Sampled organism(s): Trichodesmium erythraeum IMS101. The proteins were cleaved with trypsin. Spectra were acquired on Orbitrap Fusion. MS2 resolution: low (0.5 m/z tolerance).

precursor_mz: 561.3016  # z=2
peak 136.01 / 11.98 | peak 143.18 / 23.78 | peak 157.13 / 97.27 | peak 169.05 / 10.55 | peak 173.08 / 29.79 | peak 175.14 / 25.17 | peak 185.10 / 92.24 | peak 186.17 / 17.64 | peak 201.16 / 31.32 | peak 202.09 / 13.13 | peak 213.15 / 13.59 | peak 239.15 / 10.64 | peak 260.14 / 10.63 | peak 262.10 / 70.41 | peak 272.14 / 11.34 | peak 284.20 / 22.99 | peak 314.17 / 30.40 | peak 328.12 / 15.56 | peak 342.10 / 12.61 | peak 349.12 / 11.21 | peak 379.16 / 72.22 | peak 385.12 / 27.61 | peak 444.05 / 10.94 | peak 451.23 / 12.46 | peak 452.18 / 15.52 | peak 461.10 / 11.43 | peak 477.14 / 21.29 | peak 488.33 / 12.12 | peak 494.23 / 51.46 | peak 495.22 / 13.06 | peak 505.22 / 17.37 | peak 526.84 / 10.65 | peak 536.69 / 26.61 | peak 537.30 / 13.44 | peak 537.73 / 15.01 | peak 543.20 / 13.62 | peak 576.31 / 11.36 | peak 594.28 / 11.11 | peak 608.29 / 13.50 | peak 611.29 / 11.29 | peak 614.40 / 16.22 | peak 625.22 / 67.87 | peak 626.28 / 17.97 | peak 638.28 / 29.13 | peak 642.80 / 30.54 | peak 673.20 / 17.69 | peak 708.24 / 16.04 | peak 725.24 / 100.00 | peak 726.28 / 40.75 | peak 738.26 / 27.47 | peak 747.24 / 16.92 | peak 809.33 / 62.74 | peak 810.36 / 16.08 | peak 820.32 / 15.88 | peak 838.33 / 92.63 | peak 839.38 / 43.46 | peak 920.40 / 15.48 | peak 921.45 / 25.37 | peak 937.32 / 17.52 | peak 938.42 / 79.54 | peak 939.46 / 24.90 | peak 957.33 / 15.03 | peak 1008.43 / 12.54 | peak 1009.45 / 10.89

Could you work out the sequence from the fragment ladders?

Given a precursor m/z of 561.3016 and a charge of 2+, the neutral mass equals 1120.589 Da.

Stepping through the y ions from the C-terminus, beginning from water plus a proton (19.018):
y1 175.14: +156.12 = R
y2 262.10: +86.96 = S
y? 638.28: +376.18 = a gap, left open
y? 725.24: +86.96 = S
y? 838.33: +113.09 = L/I
y? 937.32: +98.99 = V
y? 1008.43: +71.11 = A
Mass difference, last y ion to MH+: 113.17 = L/I

b-ion series, N-terminus onward, starting at 1.007 (a proton):
b2 185.10: +184.09 = a gap, perhaps A + L/I, or P + S
b3 284.20: +99.10 = V

That gives LAVLS[376.18]SR; these steps do not settle the rest. Any L could be I.

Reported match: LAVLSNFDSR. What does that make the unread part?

Gap 376.18 -> NFD (376.138)
Its calculated mass is 1120.588 Da, and the precursor gives 1120.589.

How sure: 99%
What each peak is: {"157.13": "a2", "175.14": "y1", "185.10": "b2", "262.10": "y2", "284.20": "b3", "379.16": "b4-18", "638.28": "y5", "708.24": "y6-17", "725.24": "y6", "726.28": "y6+i", "838.33": "y7", "839.38": "y7+i", "920.40": "y8-17", "937.32": "y8", "1008.43": "y9"}